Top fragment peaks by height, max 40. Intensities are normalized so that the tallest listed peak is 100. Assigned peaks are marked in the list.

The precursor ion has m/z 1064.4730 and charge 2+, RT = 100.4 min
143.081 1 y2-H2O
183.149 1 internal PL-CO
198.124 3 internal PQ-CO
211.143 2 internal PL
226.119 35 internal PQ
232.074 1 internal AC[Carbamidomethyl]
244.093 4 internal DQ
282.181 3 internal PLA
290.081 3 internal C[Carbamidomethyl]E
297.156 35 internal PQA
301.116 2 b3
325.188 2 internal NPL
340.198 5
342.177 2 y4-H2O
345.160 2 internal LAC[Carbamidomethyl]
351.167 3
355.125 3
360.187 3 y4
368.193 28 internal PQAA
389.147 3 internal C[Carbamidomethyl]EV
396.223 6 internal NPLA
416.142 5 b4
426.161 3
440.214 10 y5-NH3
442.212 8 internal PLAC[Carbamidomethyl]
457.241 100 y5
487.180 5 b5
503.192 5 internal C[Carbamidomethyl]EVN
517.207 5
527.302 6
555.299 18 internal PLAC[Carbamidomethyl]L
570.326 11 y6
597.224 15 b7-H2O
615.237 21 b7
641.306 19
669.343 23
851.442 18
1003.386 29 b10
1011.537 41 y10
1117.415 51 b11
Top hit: GDQDAGAC[Carbamidomethyl]EVNPLAC[Carbamidomethyl]LPQAAA, 0.90
Modifications: carbamidomethylation on C8 and carbamidomethylation on C15
Molecular formula: C86H138N26O33S2
Monoisotopic mass: 2126.9361 Da
Matched intensity: 84%
Bonds covered: 9 of 20
From protein: Amine oxidase [copper-containing] 3 (AOC3, Q16853)
Taxon: Homo sapiens
Order not shown by the fragments: G1-Q3, G6-A7, C8-V10, P12-C15, Q18-A21

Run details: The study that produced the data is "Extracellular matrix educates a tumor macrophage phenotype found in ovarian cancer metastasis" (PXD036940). Taxonomy: Homo sapiens. Decellularized tissue sections; ECM enriched, solubilized in 8 M urea, reduced, alkylated, Lys-C and trypsin digested; label-free nanoUPLC-MS/MS (Orbitrap), Mascot search. Digestion enzyme: trypsin. The data come from Q Exactive.